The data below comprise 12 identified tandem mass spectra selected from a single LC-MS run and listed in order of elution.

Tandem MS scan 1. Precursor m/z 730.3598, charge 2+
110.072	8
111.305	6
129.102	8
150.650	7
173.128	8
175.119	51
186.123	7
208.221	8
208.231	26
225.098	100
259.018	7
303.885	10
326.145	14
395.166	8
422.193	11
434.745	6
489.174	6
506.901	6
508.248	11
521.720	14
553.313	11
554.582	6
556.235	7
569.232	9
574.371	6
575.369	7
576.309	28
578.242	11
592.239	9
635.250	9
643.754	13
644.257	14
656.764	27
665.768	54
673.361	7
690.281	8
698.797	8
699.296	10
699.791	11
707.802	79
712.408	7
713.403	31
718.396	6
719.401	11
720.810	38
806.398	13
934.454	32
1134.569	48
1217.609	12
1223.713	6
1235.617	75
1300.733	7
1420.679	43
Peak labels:
175.119 y1
576.309 y5
806.398 y7
934.454 y8
1134.569 y10
1235.617 y11
225.098 b2
326.145 b3
1217.609 y11-H2O
395.166 b4-H2O
508.248 b5-H2O
186.123 int GK
110.072 imm. H
Ranked matches:
1) SHTSIQTEGKTDR (99%)
Mods: none | Organism: Homo sapiens | Observed mass: 1458.705 Da

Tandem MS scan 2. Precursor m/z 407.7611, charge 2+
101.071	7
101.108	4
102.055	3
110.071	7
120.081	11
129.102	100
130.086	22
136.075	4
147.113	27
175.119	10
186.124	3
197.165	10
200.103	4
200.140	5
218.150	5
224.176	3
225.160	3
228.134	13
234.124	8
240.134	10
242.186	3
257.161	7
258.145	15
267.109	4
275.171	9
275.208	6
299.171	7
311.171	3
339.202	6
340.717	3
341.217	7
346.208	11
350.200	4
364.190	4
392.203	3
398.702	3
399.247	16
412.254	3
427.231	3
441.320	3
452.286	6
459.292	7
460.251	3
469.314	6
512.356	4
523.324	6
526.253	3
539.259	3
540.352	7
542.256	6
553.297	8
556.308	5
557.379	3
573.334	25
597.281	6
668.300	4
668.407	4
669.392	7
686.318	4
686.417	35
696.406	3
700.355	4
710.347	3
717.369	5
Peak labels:
147.113 y1
275.171 y2
346.208 y3
459.292 y4
573.334 y5
686.417 y6
242.186 b2
469.314 b4
540.352 b5
668.407 b6
129.102 y1-H2O
130.086 y1-NH3
257.161 y2-H2O
258.145 y2-NH3
556.308 y5-NH3
669.392 y6-NH3
224.176 b2-H2O
225.160 b2-NH3
339.202 b3-NH3
452.286 b4-NH3
523.324 b5-NH3
101.108 a1
441.320 a4
512.356 a5
399.247 precursor-NH3++
200.103 int AQ
200.140 int LN-CO
228.134 int LN
299.171 int NLA
341.217 int LNL
412.254 int LNLA
427.231 int NLAQ
101.071 imm. Q
Ranked matches:
1) KLNLAQK (99%)
Mods: none | Organism: Homo sapiens | Observed mass: 813.508 Da

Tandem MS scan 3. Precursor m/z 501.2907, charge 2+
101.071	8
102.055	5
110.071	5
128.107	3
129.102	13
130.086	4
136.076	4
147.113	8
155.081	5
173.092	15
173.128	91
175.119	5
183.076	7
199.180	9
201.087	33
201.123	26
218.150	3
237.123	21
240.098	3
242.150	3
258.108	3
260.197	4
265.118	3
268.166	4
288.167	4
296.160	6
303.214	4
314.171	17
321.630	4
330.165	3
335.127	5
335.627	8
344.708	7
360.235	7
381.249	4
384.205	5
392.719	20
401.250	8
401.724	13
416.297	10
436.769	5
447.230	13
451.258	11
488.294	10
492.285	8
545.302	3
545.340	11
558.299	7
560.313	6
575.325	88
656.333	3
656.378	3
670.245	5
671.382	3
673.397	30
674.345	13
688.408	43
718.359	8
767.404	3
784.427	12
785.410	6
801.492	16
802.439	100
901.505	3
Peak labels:
147.113 y1
303.214 y2
360.235 y3
488.294 y4
575.325 y5
288.167 y5++
688.408 y6
344.708 y6++
801.492 y7
401.250 y7++
436.769 y8++
201.087 b2
314.171 b3
129.102 y1-H2O
130.086 y1-NH3
558.299 y5-NH3
671.382 y6-NH3
183.076 b2-H2O
296.160 b3-H2O
102.055 a1
173.092 a2
492.285 precursor-H2O++
101.071 imm. Q
Ranked matches:
1) EALISQGRK (99%)
Mods: none | Organism: Homo sapiens | Observed mass: 1000.567 Da

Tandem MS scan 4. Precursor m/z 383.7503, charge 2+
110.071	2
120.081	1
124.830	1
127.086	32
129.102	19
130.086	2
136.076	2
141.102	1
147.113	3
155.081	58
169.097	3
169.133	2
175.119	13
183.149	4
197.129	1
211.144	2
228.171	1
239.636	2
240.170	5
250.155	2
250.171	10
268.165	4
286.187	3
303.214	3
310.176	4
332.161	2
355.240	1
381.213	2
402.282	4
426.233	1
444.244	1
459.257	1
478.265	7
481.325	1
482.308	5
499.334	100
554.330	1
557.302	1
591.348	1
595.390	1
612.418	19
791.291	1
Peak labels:
175.119 y1
303.214 y2
402.282 y3
499.334 y4
250.171 y4++
612.418 y5
355.240 y6++
155.081 b2
268.165 b3
286.187 y2-NH3
481.325 y4-H2O
482.308 y4-NH3
595.390 y5-NH3
250.155 b3-H2O
127.086 a2
240.170 a3
169.133 int PV-CO
183.149 int PL-CO
197.129 int PV
211.144 int PL
228.171 int VK
Ranked matches:
1) GPLPVKR (99%)
Mods: none | Observed mass: 765.486 Da

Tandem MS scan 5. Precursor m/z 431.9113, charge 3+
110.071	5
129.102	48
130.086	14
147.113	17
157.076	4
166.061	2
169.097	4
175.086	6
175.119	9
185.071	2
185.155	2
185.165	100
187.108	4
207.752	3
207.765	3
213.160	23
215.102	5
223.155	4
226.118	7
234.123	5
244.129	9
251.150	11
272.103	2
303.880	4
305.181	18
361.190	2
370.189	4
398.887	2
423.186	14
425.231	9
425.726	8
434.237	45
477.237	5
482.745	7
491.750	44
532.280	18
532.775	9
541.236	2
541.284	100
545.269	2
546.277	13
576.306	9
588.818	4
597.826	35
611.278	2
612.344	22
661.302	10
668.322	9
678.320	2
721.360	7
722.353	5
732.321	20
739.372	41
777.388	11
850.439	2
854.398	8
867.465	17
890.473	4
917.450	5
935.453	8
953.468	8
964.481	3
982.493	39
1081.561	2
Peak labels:
147.113 y1
305.181 y3
576.306 y5
739.372 y6
370.189 y6++
867.465 y7
434.237 y7++
982.493 y8
491.750 y8++
1081.561 y9
541.284 y9++
361.190 y9+++
597.826 y10++
398.887 y10+++
213.160 b2
129.102 y1-H2O
130.086 y1-NH3
721.360 y6-H2O
850.439 y7-NH3
425.231 y7-H2O++
425.726 y7-NH3++
964.481 y8-H2O
482.745 y8-H2O++
532.280 y9-H2O++
532.775 y9-NH3++
588.818 y10-H2O++
185.165 a2
187.108 int VD-CO
215.102 int VD
244.129 int DK
Ranked matches:
1) VIVDKYRDGTK (99%)
Mods: none | Organism: Homo sapiens | Observed mass: 1292.712 Da

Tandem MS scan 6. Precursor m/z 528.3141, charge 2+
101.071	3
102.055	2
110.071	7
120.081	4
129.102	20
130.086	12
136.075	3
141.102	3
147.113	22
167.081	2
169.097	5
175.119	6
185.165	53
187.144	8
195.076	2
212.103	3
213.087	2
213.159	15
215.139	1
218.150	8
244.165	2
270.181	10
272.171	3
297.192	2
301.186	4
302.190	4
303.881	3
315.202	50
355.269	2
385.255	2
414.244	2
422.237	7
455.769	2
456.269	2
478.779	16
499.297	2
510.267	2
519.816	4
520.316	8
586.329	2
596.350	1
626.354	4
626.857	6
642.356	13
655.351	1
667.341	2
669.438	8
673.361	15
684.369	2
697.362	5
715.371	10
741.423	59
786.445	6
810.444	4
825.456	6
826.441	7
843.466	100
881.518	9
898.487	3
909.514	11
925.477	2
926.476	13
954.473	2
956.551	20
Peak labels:
147.113 y1
218.150 y2
315.202 y3
586.329 y5
673.361 y6
786.445 y7
843.466 y8
422.237 y8++
956.551 y9
478.779 y9++
213.159 b2
270.181 b3
741.423 b7
909.514 b9
129.102 y1-H2O
130.086 y1-NH3
297.192 y3-H2O
655.351 y6-H2O
825.456 y8-H2O
826.441 y8-NH3
185.165 a2
881.518 a9
141.102 int PA-CO
169.097 int PA
213.087 int DP
414.244 int GLSR
Ranked matches:
1) VLGLSRDPAK (99%)
Mods: none | Organism: Homo sapiens | Observed mass: 1054.614 Da

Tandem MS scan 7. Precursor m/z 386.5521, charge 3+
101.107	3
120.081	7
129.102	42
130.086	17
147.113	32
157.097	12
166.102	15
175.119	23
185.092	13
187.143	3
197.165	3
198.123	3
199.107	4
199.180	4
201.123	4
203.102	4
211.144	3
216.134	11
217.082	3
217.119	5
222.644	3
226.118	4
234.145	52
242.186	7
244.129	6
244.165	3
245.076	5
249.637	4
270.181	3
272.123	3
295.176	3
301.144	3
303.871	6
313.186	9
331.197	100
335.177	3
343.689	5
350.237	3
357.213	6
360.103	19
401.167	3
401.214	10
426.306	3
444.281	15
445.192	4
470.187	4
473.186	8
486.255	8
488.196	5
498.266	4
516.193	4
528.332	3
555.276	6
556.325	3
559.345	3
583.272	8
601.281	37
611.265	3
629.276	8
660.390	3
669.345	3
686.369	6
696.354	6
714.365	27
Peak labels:
147.113 y1
234.145 y2
331.197 y3
166.102 y3++
444.281 y4
222.644 y4++
242.186 b2
357.213 b3
486.255 b4
601.281 b5
301.144 b5++
714.365 b6
129.102 y1-H2O
130.086 y1-NH3
216.134 y2-H2O
217.119 y2-NH3
313.186 y3-H2O
157.097 y3-H2O++
270.181 y5-H2O++
583.272 b5-H2O
696.354 b6-H2O
686.369 a6
185.092 int PS
211.144 int LP
217.082 int DE-CO
244.129 int KD
245.076 int DE
360.103 int DED
473.186 int DEDL
488.196 int KDED
101.107 imm. K
Ranked matches:
1) LKDEDLLPSK (99%)
Mods: none | Organism: Homo sapiens | Observed mass: 1156.634 Da

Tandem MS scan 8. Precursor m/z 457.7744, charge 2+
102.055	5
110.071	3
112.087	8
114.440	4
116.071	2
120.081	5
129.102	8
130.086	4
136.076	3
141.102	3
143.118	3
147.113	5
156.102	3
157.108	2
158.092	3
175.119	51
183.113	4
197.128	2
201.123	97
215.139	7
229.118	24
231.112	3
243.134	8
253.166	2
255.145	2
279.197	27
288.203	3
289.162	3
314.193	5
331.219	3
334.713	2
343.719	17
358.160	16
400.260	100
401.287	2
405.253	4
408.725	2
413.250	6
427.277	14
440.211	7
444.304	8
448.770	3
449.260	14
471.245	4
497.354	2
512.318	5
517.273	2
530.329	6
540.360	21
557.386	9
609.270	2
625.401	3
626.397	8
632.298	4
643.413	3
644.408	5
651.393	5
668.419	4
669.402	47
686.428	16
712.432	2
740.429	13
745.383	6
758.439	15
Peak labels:
175.119 y1
331.219 y2
444.304 y3
557.386 y4
279.197 y4++
686.428 y5
343.719 y5++
400.260 y6++
229.118 b2
358.160 b3
471.245 b4
740.429 b6
157.108 y1-H2O
158.092 y1-NH3
314.193 y2-NH3
427.277 y3-NH3
540.360 y4-NH3
668.419 y5-H2O
669.402 y5-NH3
334.713 y5-H2O++
201.123 a2
712.432 a6
448.770 precursor-H2O++
449.260 precursor-NH3++
215.139 int IE-CO
243.134 int IE
512.318 int EILR
102.055 imm. E
112.087 imm. R-NH3
Ranked matches:
1) DIEILRR (99%)
Mods: none | Organism: Homo sapiens | Observed mass: 913.534 Da

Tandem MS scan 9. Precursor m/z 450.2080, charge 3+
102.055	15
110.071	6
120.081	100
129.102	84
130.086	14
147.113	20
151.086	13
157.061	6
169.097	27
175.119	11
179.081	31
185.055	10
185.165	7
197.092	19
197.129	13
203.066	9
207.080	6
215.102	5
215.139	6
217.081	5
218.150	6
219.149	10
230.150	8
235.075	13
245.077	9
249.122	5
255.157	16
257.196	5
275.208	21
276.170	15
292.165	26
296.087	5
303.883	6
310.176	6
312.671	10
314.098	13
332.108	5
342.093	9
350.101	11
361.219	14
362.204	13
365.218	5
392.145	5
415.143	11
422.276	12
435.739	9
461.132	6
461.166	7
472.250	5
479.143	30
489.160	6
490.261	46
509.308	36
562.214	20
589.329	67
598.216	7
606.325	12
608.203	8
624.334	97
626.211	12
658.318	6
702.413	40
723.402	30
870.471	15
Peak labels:
147.113 y1
275.208 y2
422.276 y3
509.308 y4
255.157 y4++
624.334 y5
312.671 y5++
723.402 y6
362.204 y6++
870.471 y7
435.739 y7++
235.075 b2
350.101 b3
479.143 b4
626.211 b5
129.102 y1-H2O
130.086 y1-NH3
257.196 y2-H2O
606.325 y5-H2O
415.143 b4-CH4SO
461.132 b4-H2O
562.214 b5-CH4SO
608.203 b5-H2O
207.080 a2
598.216 a5
185.055 int SD-H2O
203.066 int SD
215.102 int VD
217.081 int DE-CO
245.077 int DE
276.170 int FK
314.098 int SDE-H2O
332.108 int SDE
392.145 int DEF
102.055 imm. E
120.081 imm. F
Ranked matches:
1) M(ox)SDEFVDSFKK (99%)
Mods: oxidation on M1 | Organism: Homo sapiens | Observed mass: 1347.602 Da

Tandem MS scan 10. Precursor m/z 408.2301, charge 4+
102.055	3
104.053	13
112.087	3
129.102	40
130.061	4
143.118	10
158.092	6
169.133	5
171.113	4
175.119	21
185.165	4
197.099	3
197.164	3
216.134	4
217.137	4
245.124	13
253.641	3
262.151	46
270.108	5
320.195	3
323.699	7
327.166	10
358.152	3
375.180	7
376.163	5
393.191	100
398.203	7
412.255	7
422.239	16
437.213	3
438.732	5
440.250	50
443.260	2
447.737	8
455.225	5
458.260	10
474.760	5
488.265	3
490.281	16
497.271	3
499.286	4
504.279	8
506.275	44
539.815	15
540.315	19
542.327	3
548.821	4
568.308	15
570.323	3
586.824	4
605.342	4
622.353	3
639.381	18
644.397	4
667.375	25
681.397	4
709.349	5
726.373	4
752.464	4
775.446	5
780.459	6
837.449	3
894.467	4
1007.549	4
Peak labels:
175.119 y1
262.151 y2
393.191 y3
197.099 y3++
506.275 y4
253.641 y4++
605.342 y5
775.446 y7
586.824 y11++
458.260 b4
158.092 y1-NH3
245.124 y2-NH3
375.180 y3-H2O
376.163 y3-NH3
488.265 y4-H2O
327.166 b3-H2O
440.250 b4-H2O
709.349 b7-H2O
837.449 b8-H2O
894.467 b9-H2O
447.737 b9-H2O++
1007.549 b10-H2O
504.279 b10-H2O++
102.055 a1
143.118 int GL-CO
171.113 int GL
216.134 int SK
270.108 int PGD
398.203 int PGDK
455.225 int PGDKG
568.308 int PGDKGL
104.053 imm. M
112.087 imm. R-NH3
Ranked matches:
1) ESKLPGDKGLVLMSR (99%)
Mods: none | Organism: Homo sapiens | Observed mass: 1628.891 Da

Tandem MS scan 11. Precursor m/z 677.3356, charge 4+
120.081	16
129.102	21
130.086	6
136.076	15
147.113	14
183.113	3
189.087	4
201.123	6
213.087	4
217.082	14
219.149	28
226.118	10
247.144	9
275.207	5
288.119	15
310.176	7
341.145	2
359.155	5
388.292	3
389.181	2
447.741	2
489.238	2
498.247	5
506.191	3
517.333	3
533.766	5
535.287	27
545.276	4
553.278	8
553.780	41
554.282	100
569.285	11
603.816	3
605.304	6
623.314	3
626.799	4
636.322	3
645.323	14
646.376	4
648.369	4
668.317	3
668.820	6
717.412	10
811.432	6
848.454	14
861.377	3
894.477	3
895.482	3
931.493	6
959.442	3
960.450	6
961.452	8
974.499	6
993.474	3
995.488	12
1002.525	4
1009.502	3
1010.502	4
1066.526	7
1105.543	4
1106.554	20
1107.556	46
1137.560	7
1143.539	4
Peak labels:
147.113 y1
310.176 y2
535.287 y4
648.369 y5
811.432 y6
974.499 y7
1137.560 y8
569.285 y8++
623.314 b5
995.488 b9
498.247 b9++
129.102 y1-H2O
130.086 y1-NH3
605.304 b5-H2O
489.238 b9-H2O++
626.799 b11-H2O++
201.123 a2
389.181 int PQY
120.081 imm. F
136.076 imm. Y
Ranked matches:
1) EVKEHVGTDQFGNKYYYIPQYK (90%)
Mods: none | Organism: Homo sapiens | Observed mass: 2705.313 Da

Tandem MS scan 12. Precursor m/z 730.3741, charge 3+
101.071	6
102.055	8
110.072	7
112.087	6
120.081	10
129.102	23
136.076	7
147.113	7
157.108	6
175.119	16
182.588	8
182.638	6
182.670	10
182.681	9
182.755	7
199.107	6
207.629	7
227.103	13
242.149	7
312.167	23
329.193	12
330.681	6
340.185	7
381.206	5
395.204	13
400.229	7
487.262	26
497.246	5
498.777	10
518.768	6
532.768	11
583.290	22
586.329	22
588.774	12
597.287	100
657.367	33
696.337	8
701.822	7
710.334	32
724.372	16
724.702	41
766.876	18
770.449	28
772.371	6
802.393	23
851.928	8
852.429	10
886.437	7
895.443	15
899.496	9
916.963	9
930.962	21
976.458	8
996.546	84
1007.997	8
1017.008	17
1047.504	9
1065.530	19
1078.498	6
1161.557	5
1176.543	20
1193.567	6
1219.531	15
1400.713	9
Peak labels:
175.119 y1
329.193 y3
400.229 y4
487.262 y5
586.329 y6
657.367 y7
770.449 y8
899.496 y9
996.546 y10
498.777 y10++
1400.713 y14
1017.008 y19++
330.681 b5++
395.204 b6++
497.246 b8++
532.768 b9++
1193.567 b10
597.287 b10++
710.334 b12++
766.876 b13++
802.393 b14++
851.928 b15++
895.443 b16++
930.962 b17++
1007.997 b19++
157.108 y1-H2O
312.167 y3-NH3
772.371 b6-NH3
976.458 b8-NH3
1047.504 b9-NH3
1176.543 b10-NH3
588.774 b10-NH3++
701.822 b12-NH3++
886.437 b16-H2O++
724.372 precursor-H2O+++
724.702 precursor-NH3+++
199.107 int EP-CO
227.103 int EP
340.185 int PEL
102.055 imm. E
112.087 imm. R-NH3
120.081 imm. F
852.429 b15++ iso1
Ranked matches:
1) RAFREEFGAEPELAVSAPGR (99%)
Mods: none | Organism: Homo sapiens | Observed mass: 2188.100 Da

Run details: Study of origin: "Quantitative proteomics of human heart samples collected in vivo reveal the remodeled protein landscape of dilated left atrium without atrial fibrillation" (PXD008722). Sample organism: Homo sapiens. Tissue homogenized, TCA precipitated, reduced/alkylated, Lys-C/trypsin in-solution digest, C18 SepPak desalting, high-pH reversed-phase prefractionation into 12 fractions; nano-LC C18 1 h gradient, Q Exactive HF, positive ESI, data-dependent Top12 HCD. Experimental condition: material: right atrium biopsy; clinical group: mitral valve regurgitation; fraction: 8. Digestion of the proteins employed trypsin. The fragmentation method was HCD.